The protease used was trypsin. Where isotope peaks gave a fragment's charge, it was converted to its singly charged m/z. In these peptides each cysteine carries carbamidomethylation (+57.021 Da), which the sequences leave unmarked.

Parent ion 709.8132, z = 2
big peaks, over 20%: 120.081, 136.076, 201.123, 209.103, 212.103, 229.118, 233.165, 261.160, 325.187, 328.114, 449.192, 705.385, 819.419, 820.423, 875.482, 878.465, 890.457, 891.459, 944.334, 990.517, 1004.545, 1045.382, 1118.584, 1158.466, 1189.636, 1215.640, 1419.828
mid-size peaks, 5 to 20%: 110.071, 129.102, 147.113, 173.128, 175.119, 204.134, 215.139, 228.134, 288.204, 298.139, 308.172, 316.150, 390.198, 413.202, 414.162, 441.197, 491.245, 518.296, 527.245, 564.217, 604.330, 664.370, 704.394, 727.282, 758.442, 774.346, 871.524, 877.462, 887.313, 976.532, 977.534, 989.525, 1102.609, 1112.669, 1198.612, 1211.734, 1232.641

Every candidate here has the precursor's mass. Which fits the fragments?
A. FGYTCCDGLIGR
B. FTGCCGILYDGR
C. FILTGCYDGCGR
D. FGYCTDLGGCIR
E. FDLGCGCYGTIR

C, that is, FILTGCYDGCGR. Matched b and y ion counts: 1 for A, 1 for B, 9 for C, 2 for D and 2 for E.

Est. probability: 0.99
Peak assignments:
y9+	1045.382
a2+	233.165
y10+	1158.466
y8+	944.334
b2+	261.160
imm. F	120.081
imm. Y	136.076
y4+	449.192
y6+	727.282
y7+	887.313
y1+	175.119
y5+	564.217